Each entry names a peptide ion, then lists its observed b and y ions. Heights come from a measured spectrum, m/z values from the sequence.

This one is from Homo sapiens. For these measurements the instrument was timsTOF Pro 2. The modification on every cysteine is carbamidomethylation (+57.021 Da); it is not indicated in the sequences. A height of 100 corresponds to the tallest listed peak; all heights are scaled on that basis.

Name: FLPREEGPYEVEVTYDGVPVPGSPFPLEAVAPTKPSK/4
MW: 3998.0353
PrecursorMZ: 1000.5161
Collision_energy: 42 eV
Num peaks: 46
331.198 37 y3
514.314 18 b4
545.272 33 b9^2
609.793 20 b10^2
619.361 9 y12^2
643.356 25 b5
657.393 17 y6
659.327 25 b11^2
723.849 20 b12^2
728.430 11 y7
741.422 24 y14^2
772.399 4 b6
773.383 25 b13^2
813.448 24 y16^2
823.907 14 b14^2
827.499 10 y8
829.420 10 b7
861.975 32 y17^2
898.536 18 y9
905.438 23 b15^2
911.509 13 y18^2
960.035 100 y19^2
962.952 19 b16^2
991.463 4 b17^2
1009.570 9 y20^2
1027.578 13 y10
1038.080 23 y21^2
1040.997 33 b18^2
1089.523 21 b19^2
1089.536 9 b9
1095.594 24 y22^2
1140.662 17 y11
1177.126 14 y23^2
1187.584 15 b21^2
1218.579 10 b10
1227.649 18 y24^2
1237.715 25 y12
1277.184 11 y25^2
1317.647 23 b11
1341.705 5 y26^2
1384.783 16 y13
1446.690 18 b12
1481.836 19 y14
1545.758 4 b13
1568.868 17 y15
1646.806 9 b14

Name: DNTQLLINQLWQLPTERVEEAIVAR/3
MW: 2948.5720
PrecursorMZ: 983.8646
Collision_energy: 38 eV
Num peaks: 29
230.077 25 b2
331.125 30 b3
443.753 12 y8^2
459.183 72 b4
572.267 53 b5
636.849 24 y11^2
658.388 6 y6
685.352 100 b6
685.375 70 y12^2
741.917 21 y13^2
798.436 39 b7
805.947 16 y14^2
886.499 6 y8
898.986 29 y15^2
912.479 6 b8
955.528 7 y16^2
1019.558 48 y17^2
1040.537 17 b9
1076.579 86 y18^2
1082.081 15 b18^2
1133.121 39 y19^2
1153.621 6 b10
1171.643 16 y10
1189.663 61 y20^2
1246.205 50 y21^2
1310.234 32 y22^2
1339.700 6 b11
1360.758 20 y23^2
1580.843 12 b13

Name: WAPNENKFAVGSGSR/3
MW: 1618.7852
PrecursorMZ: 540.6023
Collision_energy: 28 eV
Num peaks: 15
258.124 17 b2
319.172 18 y3
406.204 31 y4
454.751 58 y9^2
463.226 78 y5
511.773 30 y10^2
562.294 34 y6
576.294 17 y11^2
633.315 6 y12^2
633.331 34 y7
681.842 100 y13^2
717.360 16 y14^2
780.400 40 y8
908.495 15 y9
1265.623 16 y12

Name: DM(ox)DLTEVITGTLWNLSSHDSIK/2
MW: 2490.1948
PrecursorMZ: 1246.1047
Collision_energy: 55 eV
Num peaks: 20
347.229 43 y3
378.097 38 b3
491.181 39 b4
592.228 75 b5
599.315 93 y5
686.347 34 y6
721.271 87 b6
773.379 33 y7
820.339 16 b7
886.463 100 y8
933.423 57 b8
1034.471 44 b9
1091.493 18 b10
1186.585 75 y10
1192.540 67 b11
1299.669 49 y11
1400.717 21 y12
1457.738 52 y13
1558.786 67 y14
1671.870 21 y15

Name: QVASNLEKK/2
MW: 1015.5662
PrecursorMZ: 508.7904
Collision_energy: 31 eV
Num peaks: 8
275.208 34 y2
386.203 16 b4
404.250 79 y3
517.334 39 y4
631.377 83 y5
718.409 59 y6
789.446 100 y7
888.515 43 y8

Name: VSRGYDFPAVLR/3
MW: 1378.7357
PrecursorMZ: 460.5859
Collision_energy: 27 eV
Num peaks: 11
278.184 15 y5^2
288.203 19 y2
387.271 39 y3
458.309 54 y4
555.361 60 y5
563.294 27 b5
597.325 27 y10^2
640.841 11 y11^2
678.321 100 b6
702.430 14 y6
825.389 26 b7

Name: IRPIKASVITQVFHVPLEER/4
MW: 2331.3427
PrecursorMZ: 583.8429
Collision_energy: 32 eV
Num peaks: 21
270.192 33 b2
304.162 29 y2
340.234 81 b6^2
383.750 77 b7^2
433.204 56 y3
480.329 15 b4
540.350 14 b10^2
546.288 71 y4
604.380 49 b11^2
608.424 14 b5
627.336 89 y10^2
643.341 100 y5
653.914 15 b12^2
677.859 32 y11^2
679.461 60 b6
742.409 42 y6
865.562 36 b8
879.468 34 y7
1026.537 33 y8
1125.605 14 y9
1354.711 81 y11

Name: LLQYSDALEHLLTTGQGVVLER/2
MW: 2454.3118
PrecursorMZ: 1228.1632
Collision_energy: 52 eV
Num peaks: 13
516.314 74 y4
518.297 100 b4
605.329 77 b5
720.356 15 b6
791.393 42 b7
857.484 35 y8
958.532 100 y9
1059.579 17 y10
1172.663 34 y11
1285.747 65 y12
1422.806 15 y13
1551.849 32 y14
1664.933 45 y15